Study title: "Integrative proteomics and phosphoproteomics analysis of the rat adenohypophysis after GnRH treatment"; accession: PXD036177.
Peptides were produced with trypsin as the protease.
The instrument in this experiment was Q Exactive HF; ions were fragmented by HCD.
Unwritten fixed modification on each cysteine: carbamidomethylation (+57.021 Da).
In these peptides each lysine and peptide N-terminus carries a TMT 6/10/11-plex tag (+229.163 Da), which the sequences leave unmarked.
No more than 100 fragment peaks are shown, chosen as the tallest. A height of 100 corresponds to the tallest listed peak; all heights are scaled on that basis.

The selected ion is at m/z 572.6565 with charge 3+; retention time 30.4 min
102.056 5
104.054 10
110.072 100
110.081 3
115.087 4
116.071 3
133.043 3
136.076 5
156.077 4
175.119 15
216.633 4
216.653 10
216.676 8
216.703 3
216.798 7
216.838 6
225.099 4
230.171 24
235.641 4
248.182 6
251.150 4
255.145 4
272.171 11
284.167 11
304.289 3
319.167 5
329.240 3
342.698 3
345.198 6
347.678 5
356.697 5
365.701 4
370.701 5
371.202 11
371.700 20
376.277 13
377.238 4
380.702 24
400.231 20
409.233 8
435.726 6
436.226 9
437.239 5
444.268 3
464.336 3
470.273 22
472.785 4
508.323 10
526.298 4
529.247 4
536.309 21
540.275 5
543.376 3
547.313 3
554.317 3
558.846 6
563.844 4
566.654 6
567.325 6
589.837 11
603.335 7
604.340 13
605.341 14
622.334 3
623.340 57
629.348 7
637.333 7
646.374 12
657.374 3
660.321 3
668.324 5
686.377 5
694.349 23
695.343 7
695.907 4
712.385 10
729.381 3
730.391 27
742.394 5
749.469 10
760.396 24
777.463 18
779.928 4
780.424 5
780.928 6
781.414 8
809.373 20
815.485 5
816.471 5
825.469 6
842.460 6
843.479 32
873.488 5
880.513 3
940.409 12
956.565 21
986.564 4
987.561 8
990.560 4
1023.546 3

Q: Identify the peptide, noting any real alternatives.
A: DVGAGTLLHSCK
Match probability: 99%
Also possible: none close

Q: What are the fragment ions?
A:
y1 +K: 376.277
y2 +C: 536.309
y3 +S: 623.340
y4 +H: 760.396
y4(2+): 380.702
y5 +L: 873.488
y5(2+): 437.239
y6 +L: 986.564
y11(2+): 686.377
b1 +D: 345.198
b2 +V: 444.268
b5 +GAG: 629.348
b6 +T: 730.391
b7 +L: 843.479
b8 +L: 956.565
b9(2+) +H: 547.313
y4-H2O: 742.394
y4-H2O(2+): 371.700
b4-H2O: 554.317
b6-H2O: 712.385
b7-H2O: 825.469
a7: 815.485
precursor-H2O(3+): 566.654
internal-HS: 225.099
internal-LH: 251.150
immonium H: 110.072
immonium C(cam): 133.043
cleaved tag: 230.171

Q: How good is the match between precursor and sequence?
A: The error is +2.0 ppm, given a calculated m/z of 572.6553.

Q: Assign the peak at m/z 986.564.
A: That peak, m/z 986.564, is y6: the last 6 residues (LLHSCK), charge 1+.